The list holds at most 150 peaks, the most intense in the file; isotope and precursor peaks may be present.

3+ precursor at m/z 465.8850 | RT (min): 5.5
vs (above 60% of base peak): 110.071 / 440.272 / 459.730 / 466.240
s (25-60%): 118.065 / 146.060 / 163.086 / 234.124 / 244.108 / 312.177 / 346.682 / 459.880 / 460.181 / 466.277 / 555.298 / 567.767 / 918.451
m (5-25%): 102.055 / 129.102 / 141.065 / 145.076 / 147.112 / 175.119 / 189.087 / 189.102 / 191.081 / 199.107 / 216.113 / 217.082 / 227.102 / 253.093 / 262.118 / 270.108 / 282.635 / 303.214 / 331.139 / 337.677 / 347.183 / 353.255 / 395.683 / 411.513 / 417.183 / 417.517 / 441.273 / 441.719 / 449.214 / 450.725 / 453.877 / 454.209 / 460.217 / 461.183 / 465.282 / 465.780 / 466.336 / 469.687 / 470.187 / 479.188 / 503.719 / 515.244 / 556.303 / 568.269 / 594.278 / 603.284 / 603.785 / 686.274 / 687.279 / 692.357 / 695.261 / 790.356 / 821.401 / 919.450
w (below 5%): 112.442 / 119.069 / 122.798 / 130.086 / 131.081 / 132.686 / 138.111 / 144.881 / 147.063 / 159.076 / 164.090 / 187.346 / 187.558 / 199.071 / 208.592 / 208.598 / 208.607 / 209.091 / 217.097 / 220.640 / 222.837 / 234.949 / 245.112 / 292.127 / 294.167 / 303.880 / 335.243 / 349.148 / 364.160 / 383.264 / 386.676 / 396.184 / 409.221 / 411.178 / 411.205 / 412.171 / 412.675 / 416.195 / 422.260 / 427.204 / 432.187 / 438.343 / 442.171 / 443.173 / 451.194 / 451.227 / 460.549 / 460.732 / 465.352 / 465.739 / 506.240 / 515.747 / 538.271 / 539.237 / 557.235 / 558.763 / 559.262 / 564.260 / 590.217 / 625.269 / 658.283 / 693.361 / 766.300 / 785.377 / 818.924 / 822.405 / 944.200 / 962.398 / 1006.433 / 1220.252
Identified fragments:
147.112 → y1
303.214 → y2
440.272 → y3
220.640 → y3 2+
555.298 → y4
692.357 → y5
346.682 → y5 2+
821.401 → y6
411.205 → y6 2+
918.451 → y7
459.730 → y7 2+
567.767 → y9 2+
603.284 → y10 2+
262.118 → b2
349.148 → b3
625.269 → b10 2+
129.102 → y1-H2O
130.086 → y1-NH3
422.260 → y3-H2O
538.271 → y4-NH3
337.677 → y5-H2O 2+
450.725 → y7-H2O 2+
515.244 → y8-H2O 2+
558.763 → y9-H2O 2+
594.278 → y10-H2O 2+
244.108 → b2-H2O
331.139 → b3-H2O
460.181 → b4-H2O
557.235 → b5-H2O
686.274 → b6-H2O
412.171 → b7-H2O 2+
469.687 → b8-H2O 2+
163.086 → a1
234.124 → a2
459.880 → prec-H2O 3+
131.081 → int(AS-CO)
141.065 → int(AS-H2O)
159.076 → int(AS)
189.087 → int(SE-CO)
199.071 → int(SE-H2O)
199.107 → int(EP-CO)
209.091 → int(EP-H2O)
217.082 → int(SE)
227.102 → int(EP)
253.093 → int(HD)
294.167 → int(HR)
364.160 → int(PEH)
443.173 → int(SEPE)
479.188 → int(PEHD)
102.055 → imm. E
110.071 → imm. H
164.090 → a1 iso1
245.112 → b2-H2O iso1
347.183 → y5 2+ iso1
412.675 → b7-H2O 2+ iso1
441.273 → y3 iso1
451.227 → y7-H2O 2+ iso1
460.217 → prec-H2O 3+ iso1
460.549 → prec-H2O 3+ iso2
470.187 → b8-H2O 2+ iso1
515.747 → y8-H2O 2+ iso1
556.303 → y4 iso1
559.262 → y9-H2O 2+ iso1
568.269 → y9 2+ iso1
603.785 → y10 2+ iso1
687.279 → b6-H2O iso1
693.361 → y5 iso1
822.405 → y6 iso1
919.450 → y7 iso1
Possible identities:
1) W[Trp->Kynurenin]ASEPEHDHRK | very likely
Mods: oxidation to kynurenine on W1
Share of listed intensity explained: 60%
Cleavages seen: 10 of 10
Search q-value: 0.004
Species: Homo sapiens

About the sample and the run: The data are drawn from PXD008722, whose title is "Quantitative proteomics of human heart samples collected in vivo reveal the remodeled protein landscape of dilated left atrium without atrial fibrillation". The specimen is from Homo sapiens. The sample: material: right atrium biopsy; clinical group: mitral valve regurgitation; fraction: 10. The protease used was trypsin. Run on Q Exactive, fragmented with HCD.